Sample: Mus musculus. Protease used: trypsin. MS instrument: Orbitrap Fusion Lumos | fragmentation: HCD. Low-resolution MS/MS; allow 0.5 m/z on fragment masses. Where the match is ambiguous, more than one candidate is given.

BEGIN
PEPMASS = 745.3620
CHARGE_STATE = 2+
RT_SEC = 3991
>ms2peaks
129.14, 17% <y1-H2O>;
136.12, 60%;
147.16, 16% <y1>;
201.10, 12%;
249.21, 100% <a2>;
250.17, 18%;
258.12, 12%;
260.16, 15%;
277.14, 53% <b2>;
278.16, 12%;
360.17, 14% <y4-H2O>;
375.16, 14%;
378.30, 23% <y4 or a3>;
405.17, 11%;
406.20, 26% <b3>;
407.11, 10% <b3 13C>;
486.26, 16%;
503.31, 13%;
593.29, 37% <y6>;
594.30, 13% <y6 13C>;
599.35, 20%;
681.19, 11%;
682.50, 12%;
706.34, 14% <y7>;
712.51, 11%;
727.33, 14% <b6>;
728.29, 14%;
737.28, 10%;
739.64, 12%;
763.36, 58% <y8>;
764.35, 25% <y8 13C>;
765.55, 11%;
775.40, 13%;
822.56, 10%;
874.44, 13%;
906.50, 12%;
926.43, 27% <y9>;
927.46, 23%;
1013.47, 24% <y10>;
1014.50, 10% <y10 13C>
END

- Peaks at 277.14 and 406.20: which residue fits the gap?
  Delta = 129.06; match: glutamate (E) (residue mass 129.04).

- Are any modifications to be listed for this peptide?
  No, nothing to report.

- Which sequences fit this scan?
  YLEASYGLSQGSSK - 99%

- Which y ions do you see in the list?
  y1, y6, y7, y8, y9 and y10.